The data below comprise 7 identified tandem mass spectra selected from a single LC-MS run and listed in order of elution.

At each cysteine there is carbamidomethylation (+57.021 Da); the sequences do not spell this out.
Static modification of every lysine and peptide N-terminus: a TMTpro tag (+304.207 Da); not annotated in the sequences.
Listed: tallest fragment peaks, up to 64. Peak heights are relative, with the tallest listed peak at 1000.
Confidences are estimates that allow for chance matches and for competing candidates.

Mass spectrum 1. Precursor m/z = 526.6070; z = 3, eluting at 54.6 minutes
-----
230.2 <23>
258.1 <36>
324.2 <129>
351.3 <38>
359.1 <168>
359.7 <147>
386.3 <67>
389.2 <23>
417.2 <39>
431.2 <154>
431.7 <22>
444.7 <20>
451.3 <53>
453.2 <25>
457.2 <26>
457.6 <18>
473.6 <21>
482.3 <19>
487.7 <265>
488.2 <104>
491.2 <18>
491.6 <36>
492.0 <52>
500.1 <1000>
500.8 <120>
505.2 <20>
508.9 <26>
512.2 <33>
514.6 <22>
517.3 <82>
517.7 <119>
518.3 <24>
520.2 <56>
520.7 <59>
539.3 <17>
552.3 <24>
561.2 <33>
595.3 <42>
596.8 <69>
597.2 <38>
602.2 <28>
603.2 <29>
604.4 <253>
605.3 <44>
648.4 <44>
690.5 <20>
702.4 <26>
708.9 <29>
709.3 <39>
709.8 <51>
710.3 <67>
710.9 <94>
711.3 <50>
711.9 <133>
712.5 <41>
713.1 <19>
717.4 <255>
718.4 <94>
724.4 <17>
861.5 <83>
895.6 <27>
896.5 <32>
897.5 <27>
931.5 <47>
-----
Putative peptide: VEAPCPYAGPGR [90%]
Fragment matches:
-----
230.2 <23> ?
258.1 <36> ?
324.2 <129> ?
351.3 <38> ?
359.1 <168> y7 2+
359.7 <147> ?
386.3 <67> y4
389.2 <23> ?
417.2 <39> ?
431.2 <154> ?
431.7 <22> ?
444.7 <20> ?
451.3 <53> ?
453.2 <25> ?
457.2 <26> y5
457.6 <18> ?
473.6 <21> ?
482.3 <19> ?
487.7 <265> y9 2+
488.2 <104> ?
491.2 <18> ?
491.6 <36> ?
492.0 <52> ?
500.1 <1000> ?
500.8 <120> ?
505.2 <20> ?
508.9 <26> ?
512.2 <33> ?
514.6 <22> ?
517.3 <82> ?
517.7 <119> ?
518.3 <24> ?
520.2 <56> ?
520.7 <59> ?
539.3 <17> ?
552.3 <24> ?
561.2 <33> ?
595.3 <42> ?
596.8 <69> ?
597.2 <38> ?
602.2 <28> ?
603.2 <29> ?
604.4 <253> b3
605.3 <44> b3 iso1
648.4 <44> ?
690.5 <20> ?
702.4 <26> ?
708.9 <29> ?
709.3 <39> ?
709.8 <51> ?
710.3 <67> ?
710.9 <94> ?
711.3 <50> ?
711.9 <133> ?
712.5 <41> ?
713.1 <19> ?
717.4 <255> y7
718.4 <94> y7 iso1
724.4 <17> ?
861.5 <83> b5
895.6 <27> ?
896.5 <32> ?
897.5 <27> ?
931.5 <47> ?
-----

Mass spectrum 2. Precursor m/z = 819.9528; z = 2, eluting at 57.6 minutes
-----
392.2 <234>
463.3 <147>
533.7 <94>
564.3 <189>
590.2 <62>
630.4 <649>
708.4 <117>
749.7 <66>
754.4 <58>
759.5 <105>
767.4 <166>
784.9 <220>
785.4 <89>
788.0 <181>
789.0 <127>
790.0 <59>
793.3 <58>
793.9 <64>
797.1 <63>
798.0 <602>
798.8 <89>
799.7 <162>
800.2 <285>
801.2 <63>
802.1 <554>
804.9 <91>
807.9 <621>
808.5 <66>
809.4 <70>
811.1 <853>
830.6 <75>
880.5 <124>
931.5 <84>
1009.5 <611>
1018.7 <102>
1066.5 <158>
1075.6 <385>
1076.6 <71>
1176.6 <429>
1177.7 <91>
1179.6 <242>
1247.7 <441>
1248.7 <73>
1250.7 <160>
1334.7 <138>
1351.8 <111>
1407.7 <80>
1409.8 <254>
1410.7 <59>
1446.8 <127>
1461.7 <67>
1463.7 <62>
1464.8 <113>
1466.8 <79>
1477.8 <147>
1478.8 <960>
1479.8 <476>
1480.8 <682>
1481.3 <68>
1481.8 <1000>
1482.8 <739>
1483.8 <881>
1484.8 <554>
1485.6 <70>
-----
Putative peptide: SATGSTAEGIATLR [99%]
Fragment matches:
-----
392.2 <234> b1
463.3 <147> b2
533.7 <94> ?
564.3 <189> b3
590.2 <62> ?
630.4 <649> y6
708.4 <117> b5
749.7 <66> ?
754.4 <58> ?
759.5 <105> y7
767.4 <166> ?
784.9 <220> ?
785.4 <89> ?
788.0 <181> ?
789.0 <127> ?
790.0 <59> ?
793.3 <58> ?
793.9 <64> ?
797.1 <63> ?
798.0 <602> ?
798.8 <89> ?
799.7 <162> ?
800.2 <285> ?
801.2 <63> ?
802.1 <554> ?
804.9 <91> ?
807.9 <621> ?
808.5 <66> ?
809.4 <70> b6
811.1 <853> precursor-H2O 2+
830.6 <75> y8
880.5 <124> b7
931.5 <84> y9
1009.5 <611> b8
1018.7 <102> y10
1066.5 <158> b9
1075.6 <385> y11
1076.6 <71> y11 iso1
1176.6 <429> y12
1177.7 <91> y12 iso1
1179.6 <242> b10
1247.7 <441> y13
1248.7 <73> y13 iso1
1250.7 <160> b11
1334.7 <138> ?
1351.8 <111> b12
1407.7 <80> ?
1409.8 <254> ?
1410.7 <59> ?
1446.8 <127> b13-H2O
1461.7 <67> ?
1463.7 <62> ?
1464.8 <113> b13
1466.8 <79> ?
1477.8 <147> ?
1478.8 <960> ?
1479.8 <476> ?
1480.8 <682> ?
1481.3 <68> ?
1481.8 <1000> ?
1482.8 <739> ?
1483.8 <881> ?
1484.8 <554> ?
1485.6 <70> ?
-----

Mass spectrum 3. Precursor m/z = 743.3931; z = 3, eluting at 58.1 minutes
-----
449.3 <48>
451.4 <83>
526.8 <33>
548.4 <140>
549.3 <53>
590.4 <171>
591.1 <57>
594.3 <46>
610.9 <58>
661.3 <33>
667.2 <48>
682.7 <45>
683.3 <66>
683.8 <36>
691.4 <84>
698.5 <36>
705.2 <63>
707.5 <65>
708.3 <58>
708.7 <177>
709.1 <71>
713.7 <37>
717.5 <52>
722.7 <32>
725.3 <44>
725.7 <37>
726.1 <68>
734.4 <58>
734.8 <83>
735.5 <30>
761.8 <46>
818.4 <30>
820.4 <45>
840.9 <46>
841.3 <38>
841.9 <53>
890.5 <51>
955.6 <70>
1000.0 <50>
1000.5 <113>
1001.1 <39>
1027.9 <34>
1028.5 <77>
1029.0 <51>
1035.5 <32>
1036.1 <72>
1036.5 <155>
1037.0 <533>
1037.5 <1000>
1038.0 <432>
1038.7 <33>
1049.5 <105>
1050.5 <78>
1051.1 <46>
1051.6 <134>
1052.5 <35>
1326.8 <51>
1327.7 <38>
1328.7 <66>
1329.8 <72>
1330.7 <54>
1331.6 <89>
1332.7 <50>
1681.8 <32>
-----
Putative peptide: CEIIGGDCRESVPK [90%]
Fragment matches:
-----
449.3 <48> ?
451.4 <83> y1
526.8 <33> ?
548.4 <140> y2
549.3 <53> y2 iso1
590.4 <171> y7 2+
591.1 <57> ?
594.3 <46> b2
610.9 <58> ?
661.3 <33> ?
667.2 <48> ?
682.7 <45> ?
683.3 <66> ?
683.8 <36> ?
691.4 <84> ?
698.5 <36> ?
705.2 <63> ?
707.5 <65> b3
708.3 <58> ?
708.7 <177> ?
709.1 <71> ?
713.7 <37> ?
717.5 <52> y4-NH3
722.7 <32> ?
725.3 <44> ?
725.7 <37> ?
726.1 <68> ?
734.4 <58> ?
734.8 <83> ?
735.5 <30> ?
761.8 <46> ?
818.4 <30> ?
820.4 <45> b4
840.9 <46> b12 2+
841.3 <38> ?
841.9 <53> ?
890.5 <51> ?
955.6 <70> ?
1000.0 <50> ?
1000.5 <113> ?
1001.1 <39> ?
1027.9 <34> ?
1028.5 <77> ?
1029.0 <51> ?
1035.5 <32> ?
1036.1 <72> ?
1036.5 <155> ?
1037.0 <533> ?
1037.5 <1000> ?
1038.0 <432> ?
1038.7 <33> ?
1049.5 <105> b7
1050.5 <78> b7 iso1
1051.1 <46> ?
1051.6 <134> ?
1052.5 <35> ?
1326.8 <51> ?
1327.7 <38> ?
1328.7 <66> ?
1329.8 <72> ?
1330.7 <54> ?
1331.6 <89> ?
1332.7 <50> ?
1681.8 <32> ?
-----

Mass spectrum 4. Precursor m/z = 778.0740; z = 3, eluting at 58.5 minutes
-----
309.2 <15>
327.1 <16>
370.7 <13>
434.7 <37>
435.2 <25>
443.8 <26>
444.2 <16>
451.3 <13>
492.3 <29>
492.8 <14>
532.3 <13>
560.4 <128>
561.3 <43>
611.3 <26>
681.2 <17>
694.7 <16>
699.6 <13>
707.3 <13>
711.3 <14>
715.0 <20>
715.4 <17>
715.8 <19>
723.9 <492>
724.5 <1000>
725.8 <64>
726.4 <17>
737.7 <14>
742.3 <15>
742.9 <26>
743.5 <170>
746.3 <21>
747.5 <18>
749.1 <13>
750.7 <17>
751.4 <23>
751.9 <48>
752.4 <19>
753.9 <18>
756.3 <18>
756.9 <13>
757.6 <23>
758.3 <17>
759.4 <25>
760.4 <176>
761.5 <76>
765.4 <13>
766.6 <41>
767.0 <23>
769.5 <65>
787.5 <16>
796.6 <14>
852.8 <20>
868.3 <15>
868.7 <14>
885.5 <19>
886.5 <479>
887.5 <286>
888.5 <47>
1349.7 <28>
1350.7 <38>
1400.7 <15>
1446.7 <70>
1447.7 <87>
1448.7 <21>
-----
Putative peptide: SPAPTQPPPASATTLDYASR [90%]
Fragment matches:
-----
309.2 <15> ?
327.1 <16> ?
370.7 <13> ?
434.7 <37> ?
435.2 <25> ?
443.8 <26> b6 2+
444.2 <16> ?
451.3 <13> ?
492.3 <29> b7 2+
492.8 <14> ?
532.3 <13> ?
560.4 <128> b3
561.3 <43> b3 iso1
611.3 <26> y5
681.2 <17> ?
694.7 <16> ?
699.6 <13> ?
707.3 <13> ?
711.3 <14> ?
715.0 <20> ?
715.4 <17> ?
715.8 <19> ?
723.9 <492> y14 2+
724.5 <1000> y6
725.8 <64> ?
726.4 <17> ?
737.7 <14> ?
742.3 <15> ?
742.9 <26> ?
743.5 <170> ?
746.3 <21> ?
747.5 <18> ?
749.1 <13> ?
750.7 <17> ?
751.4 <23> ?
751.9 <48> ?
752.4 <19> ?
753.9 <18> ?
756.3 <18> ?
756.9 <13> ?
757.6 <23> ?
758.3 <17> ?
759.4 <25> ?
760.4 <176> ?
761.5 <76> ?
765.4 <13> ?
766.6 <41> ?
767.0 <23> ?
769.5 <65> ?
787.5 <16> ?
796.6 <14> ?
852.8 <20> ?
868.3 <15> ?
868.7 <14> ?
885.5 <19> ?
886.5 <479> b6
887.5 <286> b6 iso1
888.5 <47> ?
1349.7 <28> y13
1350.7 <38> ?
1400.7 <15> ?
1446.7 <70> y14
1447.7 <87> ?
1448.7 <21> ?
-----

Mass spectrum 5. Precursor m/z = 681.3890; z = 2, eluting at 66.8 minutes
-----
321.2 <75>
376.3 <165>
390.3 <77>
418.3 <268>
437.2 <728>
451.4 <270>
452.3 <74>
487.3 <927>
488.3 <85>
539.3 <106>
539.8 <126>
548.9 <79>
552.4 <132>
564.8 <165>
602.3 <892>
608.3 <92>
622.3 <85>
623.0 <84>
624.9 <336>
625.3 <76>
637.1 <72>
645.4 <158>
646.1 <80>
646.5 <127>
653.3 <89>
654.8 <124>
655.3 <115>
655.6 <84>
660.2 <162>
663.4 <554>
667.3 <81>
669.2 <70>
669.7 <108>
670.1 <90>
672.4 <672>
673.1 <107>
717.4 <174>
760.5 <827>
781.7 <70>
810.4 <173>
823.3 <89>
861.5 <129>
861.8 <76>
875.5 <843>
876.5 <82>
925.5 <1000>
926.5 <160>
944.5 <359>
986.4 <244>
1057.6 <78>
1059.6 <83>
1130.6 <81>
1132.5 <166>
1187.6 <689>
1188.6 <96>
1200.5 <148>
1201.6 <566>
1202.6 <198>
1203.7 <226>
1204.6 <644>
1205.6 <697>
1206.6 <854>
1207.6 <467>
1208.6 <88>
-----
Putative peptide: AVGLAEVGEGR [90%]
Fragment matches:
-----
321.2 <75> ?
376.3 <165> b1
390.3 <77> ?
418.3 <268> y4
437.2 <728> ?
451.4 <270> ?
452.3 <74> ?
487.3 <927> ?
488.3 <85> ?
539.3 <106> ?
539.8 <126> ?
548.9 <79> ?
552.4 <132> ?
564.8 <165> ?
602.3 <892> ?
608.3 <92> ?
622.3 <85> ?
623.0 <84> ?
624.9 <336> ?
625.3 <76> ?
637.1 <72> ?
645.4 <158> b4
646.1 <80> y6
646.5 <127> ?
653.3 <89> ?
654.8 <124> ?
655.3 <115> ?
655.6 <84> ?
660.2 <162> ?
663.4 <554> ?
667.3 <81> ?
669.2 <70> ?
669.7 <108> ?
670.1 <90> ?
672.4 <672> precursor-H2O 2+
673.1 <107> ?
717.4 <174> y7
760.5 <827> ?
781.7 <70> ?
810.4 <173> ?
823.3 <89> ?
861.5 <129> ?
861.8 <76> ?
875.5 <843> ?
876.5 <82> ?
925.5 <1000> ?
926.5 <160> ?
944.5 <359> b7
986.4 <244> y10
1057.6 <78> ?
1059.6 <83> ?
1130.6 <81> b9
1132.5 <166> ?
1187.6 <689> b10
1188.6 <96> b10 iso1
1200.5 <148> ?
1201.6 <566> ?
1202.6 <198> ?
1203.7 <226> ?
1204.6 <644> ?
1205.6 <697> ?
1206.6 <854> ?
1207.6 <467> ?
1208.6 <88> ?
-----

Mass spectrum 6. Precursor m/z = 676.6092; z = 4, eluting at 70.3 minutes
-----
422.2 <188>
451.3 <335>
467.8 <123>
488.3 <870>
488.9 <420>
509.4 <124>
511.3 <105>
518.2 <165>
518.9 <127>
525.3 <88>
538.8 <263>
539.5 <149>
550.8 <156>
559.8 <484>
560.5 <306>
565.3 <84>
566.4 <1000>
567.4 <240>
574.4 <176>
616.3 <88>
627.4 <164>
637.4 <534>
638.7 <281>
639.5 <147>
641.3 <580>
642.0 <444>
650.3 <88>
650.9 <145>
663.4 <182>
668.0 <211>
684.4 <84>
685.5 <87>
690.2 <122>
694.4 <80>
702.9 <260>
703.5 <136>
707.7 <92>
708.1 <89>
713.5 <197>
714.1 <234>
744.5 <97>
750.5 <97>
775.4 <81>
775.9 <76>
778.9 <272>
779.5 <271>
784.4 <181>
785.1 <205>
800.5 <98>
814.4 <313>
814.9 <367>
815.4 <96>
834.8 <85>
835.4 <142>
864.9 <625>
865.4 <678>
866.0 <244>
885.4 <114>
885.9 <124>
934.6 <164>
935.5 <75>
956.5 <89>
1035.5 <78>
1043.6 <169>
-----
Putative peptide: AVAECVTTYQEATPQLADK [99%]
Fragment matches:
-----
422.2 <188> ?
451.3 <335> y1
467.8 <123> ?
488.3 <870> y6 2+
488.9 <420> ?
509.4 <124> ?
511.3 <105> ?
518.2 <165> ?
518.9 <127> ?
525.3 <88> ?
538.8 <263> ?
539.5 <149> ?
550.8 <156> ?
559.8 <484> ?
560.5 <306> ?
565.3 <84> ?
566.4 <1000> y2
567.4 <240> y2 iso1
574.4 <176> ?
616.3 <88> ?
627.4 <164> ?
637.4 <534> y3
638.7 <281> ?
639.5 <147> ?
641.3 <580> b9-H2O 2+
642.0 <444> ?
650.3 <88> b9 2+
650.9 <145> ?
663.4 <182> ?
668.0 <211> ?
684.4 <84> ?
685.5 <87> ?
690.2 <122> ?
694.4 <80> ?
702.9 <260> y10 2+
703.5 <136> ?
707.7 <92> ?
708.1 <89> ?
713.5 <197> ?
714.1 <234> ?
744.5 <97> ?
750.5 <97> y4
775.4 <81> ?
775.9 <76> ?
778.9 <272> b11 2+
779.5 <271> ?
784.4 <181> y11 2+
785.1 <205> ?
800.5 <98> ?
814.4 <313> ?
814.9 <367> b12 2+
815.4 <96> ?
834.8 <85> ?
835.4 <142> b5
864.9 <625> b13 2+
865.4 <678> ?
866.0 <244> ?
885.4 <114> y13 2+
885.9 <124> ?
934.6 <164> b6
935.5 <75> b6 iso1
956.5 <89> ?
1035.5 <78> b7
1043.6 <169> ?
-----

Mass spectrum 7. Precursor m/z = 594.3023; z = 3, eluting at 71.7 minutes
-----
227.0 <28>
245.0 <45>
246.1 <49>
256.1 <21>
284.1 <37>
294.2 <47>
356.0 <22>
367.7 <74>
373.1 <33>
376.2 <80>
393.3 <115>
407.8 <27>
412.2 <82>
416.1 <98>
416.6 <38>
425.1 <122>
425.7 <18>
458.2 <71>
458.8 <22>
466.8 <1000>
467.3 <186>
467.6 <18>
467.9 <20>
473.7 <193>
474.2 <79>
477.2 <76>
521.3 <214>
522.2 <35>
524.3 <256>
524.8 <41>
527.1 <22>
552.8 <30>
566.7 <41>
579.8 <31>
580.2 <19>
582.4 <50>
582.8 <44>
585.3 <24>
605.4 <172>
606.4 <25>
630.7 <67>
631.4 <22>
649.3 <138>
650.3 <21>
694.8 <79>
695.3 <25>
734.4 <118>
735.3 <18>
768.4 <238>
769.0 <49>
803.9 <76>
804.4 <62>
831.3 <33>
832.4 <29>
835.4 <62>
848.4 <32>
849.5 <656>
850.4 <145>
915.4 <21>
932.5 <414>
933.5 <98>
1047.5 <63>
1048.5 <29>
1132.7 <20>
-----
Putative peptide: ATQEDPWQQFAR [99%]
Fragment matches:
-----
227.0 <28> ?
245.0 <45> ?
246.1 <49> ?
256.1 <21> ?
284.1 <37> ?
294.2 <47> ?
356.0 <22> ?
367.7 <74> ?
373.1 <33> ?
376.2 <80> ?
393.3 <115> y3
407.8 <27> ?
412.2 <82> ?
416.1 <98> ?
416.6 <38> ?
425.1 <122> b5 2+
425.7 <18> ?
458.2 <71> ?
458.8 <22> ?
466.8 <1000> y7 2+
467.3 <186> ?
467.6 <18> ?
467.9 <20> ?
473.7 <193> b6 2+
474.2 <79> ?
477.2 <76> ?
521.3 <214> y4
522.2 <35> y4 iso1
524.3 <256> y8 2+
524.8 <41> ?
527.1 <22> ?
552.8 <30> ?
566.7 <41> ?
579.8 <31> ?
580.2 <19> ?
582.4 <50> ?
582.8 <44> ?
585.3 <24> ?
605.4 <172> b3
606.4 <25> b3 iso1
630.7 <67> ?
631.4 <22> ?
649.3 <138> y5
650.3 <21> y5 iso1
694.8 <79> ?
695.3 <25> ?
734.4 <118> b4
735.3 <18> b4 iso1
768.4 <238> b10 2+
769.0 <49> ?
803.9 <76> b11 2+
804.4 <62> ?
831.3 <33> ?
832.4 <29> ?
835.4 <62> y6
848.4 <32> ?
849.5 <656> b5
850.4 <145> b5 iso1
915.4 <21> ?
932.5 <414> y7
933.5 <98> y7 iso1
1047.5 <63> y8
1048.5 <29> y8 iso1
1132.7 <20> b7
-----

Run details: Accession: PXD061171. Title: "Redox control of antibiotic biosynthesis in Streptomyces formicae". Sample from Streptomyces formicae. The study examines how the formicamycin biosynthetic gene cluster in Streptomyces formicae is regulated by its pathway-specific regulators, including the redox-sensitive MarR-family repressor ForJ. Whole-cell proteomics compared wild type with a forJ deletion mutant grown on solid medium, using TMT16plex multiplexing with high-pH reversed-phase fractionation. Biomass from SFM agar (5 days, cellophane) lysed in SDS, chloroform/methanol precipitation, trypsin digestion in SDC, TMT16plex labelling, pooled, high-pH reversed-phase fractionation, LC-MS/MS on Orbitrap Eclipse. Recorded for this sample: material: whole-cell biomass; medium: SFM agar; time: 5 days growth. Digestion: trypsin. Acquisition: CID on Orbitrap Eclipse. MS2 resolution: low (0.5 m/z tolerance).